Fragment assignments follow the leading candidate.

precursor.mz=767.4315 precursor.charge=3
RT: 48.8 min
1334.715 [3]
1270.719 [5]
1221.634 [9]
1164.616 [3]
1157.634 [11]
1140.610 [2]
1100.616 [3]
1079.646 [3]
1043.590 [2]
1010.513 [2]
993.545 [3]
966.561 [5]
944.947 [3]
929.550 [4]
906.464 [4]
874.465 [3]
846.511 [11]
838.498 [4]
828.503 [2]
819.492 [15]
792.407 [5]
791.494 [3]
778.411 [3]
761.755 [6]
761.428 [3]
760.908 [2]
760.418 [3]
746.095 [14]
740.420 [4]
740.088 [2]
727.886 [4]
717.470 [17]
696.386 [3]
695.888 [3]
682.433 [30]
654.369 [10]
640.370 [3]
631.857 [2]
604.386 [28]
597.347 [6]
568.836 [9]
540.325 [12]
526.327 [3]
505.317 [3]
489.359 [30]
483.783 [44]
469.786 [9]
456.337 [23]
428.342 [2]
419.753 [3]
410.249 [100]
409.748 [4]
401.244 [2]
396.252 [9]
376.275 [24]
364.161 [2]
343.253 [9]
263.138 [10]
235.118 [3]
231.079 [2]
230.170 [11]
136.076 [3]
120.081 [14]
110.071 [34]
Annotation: 376.275 [y1 +K(tmt)] | 489.359 [y2 +L] | 604.386 [y3 +D] | 717.470 [y4 +L] | 846.511 [y5 +E] | 993.545 [y6 +M(ox)] | 1164.616 [y8 +GN] | 1221.634 [y9 +G] | 1334.715 [y10 +L] | 343.253 [b1 +(tmt)-L] | 456.337 [b2 +I] | 682.433 [b4 +PE] | 819.492 [b5 +H] | 410.249 [b5^2] | 966.561 [b6 +F] | 483.783 [b6^2] | 1079.646 [b7 +L] | 540.325 [b7^2] | 568.836 [b8^2 +G] | 597.347 [b9^2 +G] | 654.369 [b10^2 +N] | 727.886 [b11^2 +M(ox)] | 792.407 [b12^2 +E] | 906.464 [b14^2 +LD] | 828.503 [y5-H2O] | 929.550 [y6-CH4SO] | 1043.590 [y7-CH4SO] | 1100.616 [y8-CH4SO] | 1157.634 [y9-CH4SO] | 1270.719 [y10-CH4SO] | 401.244 [b5-H2O^2] | 428.342 [a2] | 791.494 [a5] | 746.095 [precursor-CH4SO^3] | 761.428 [precursor-H2O^3] | 761.755 [precursor-NH3^3] | 364.161 [internal PEH] | 110.071 [imm(H)] | 120.081 [imm(F)] | 230.170 [intact tag]
Sequences that fit:
1. (tmt)-LIPEHFLGGNM(ox)ELDLK(tmt) (99%)
PTMs: a TMT 6/10/11-plex tag on the N-terminus, oxidation on M11 and a TMT 6/10/11-plex tag on K16; Chemical formula: C99[13C]8H172N22[15N]2O29S; Mass error: +3.3 ppm; Intensity explained: 86%; Bond coverage: 14 of 15; Observed mass: 2299.273 Da; Stretches of unproven order: P3-E4

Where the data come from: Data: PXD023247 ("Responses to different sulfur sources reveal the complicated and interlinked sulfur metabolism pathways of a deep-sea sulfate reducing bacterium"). This sample is of Oceanidesulfovibrio marinus origin. The sample: run type: fraction series; strain: CS1; material: cells. Digestion was done with trypsin. Spectra were recorded on Q Exactive Plus using HCD fragmentation.